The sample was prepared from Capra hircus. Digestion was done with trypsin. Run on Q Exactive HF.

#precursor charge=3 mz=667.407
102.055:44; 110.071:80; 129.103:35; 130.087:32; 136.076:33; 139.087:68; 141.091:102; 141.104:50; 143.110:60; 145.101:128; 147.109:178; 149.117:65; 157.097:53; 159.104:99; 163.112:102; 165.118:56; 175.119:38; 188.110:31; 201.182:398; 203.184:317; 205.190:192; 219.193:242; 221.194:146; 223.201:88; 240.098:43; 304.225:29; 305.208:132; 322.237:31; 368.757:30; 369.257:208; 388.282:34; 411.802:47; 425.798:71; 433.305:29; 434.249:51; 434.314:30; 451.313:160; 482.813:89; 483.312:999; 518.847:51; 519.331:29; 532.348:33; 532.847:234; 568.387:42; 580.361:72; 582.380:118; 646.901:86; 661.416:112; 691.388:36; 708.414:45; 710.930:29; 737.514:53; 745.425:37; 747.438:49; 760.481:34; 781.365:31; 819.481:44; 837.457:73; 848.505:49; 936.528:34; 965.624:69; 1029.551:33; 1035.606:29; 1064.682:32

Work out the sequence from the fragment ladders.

Since the precursor at m/z 667.407 has charge 3+, its neutral mass is 1999.199 Da.

y series, reading in from the C-terminus, initial value water plus a proton (19.018):
y1 451.313: +432.295 = K(+304.21)
y2 580.361: +129.048 = E
y3 708.414: +128.053 = Q
y4 837.457: +129.043 = E
y5 936.528: +99.071 = V
y6 1035.606: +99.078 = V
Subtract the last y ion from the whole peptide (MH+): 964.60 = a gap (residues unknown)

Beginning at a proton (1.007), read the b ions from the N-terminus:
b1 737.514: +736.507 = K(+304.21) with the terminal +304.21
b3 965.624: +228.110 = a gap, perhaps D + L/I, or E + V, or M + P
b4 1064.682: +99.058 = V

Combined: (+304.21)-K(+304.21)<gap 228.110>VVEQEK(+304.21). These steps give only the mass of each gap.

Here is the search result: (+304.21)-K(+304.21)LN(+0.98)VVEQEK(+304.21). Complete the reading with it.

228.110: LN(+0.98), 228.111 by calculation
The peptide's calculated mass is 1999.208 Da.

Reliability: 99%
Peak annotations: 102.055: imm(E), 305.208: intact tag, 369.257: b1^2+, 425.798: b2^2+, 433.305: y1-18, 451.313: y1, 483.312: b3^2+, 532.847: b4^2+, 580.361: y2, 582.380: b5^2+, 646.901: b6^2+, 691.388: y3-17, 708.414: y3, 710.930: b7^2+, 737.514: b1, 837.457: y4, 936.528: y5, 965.624: b3, 1035.606: y6, 1064.682: b4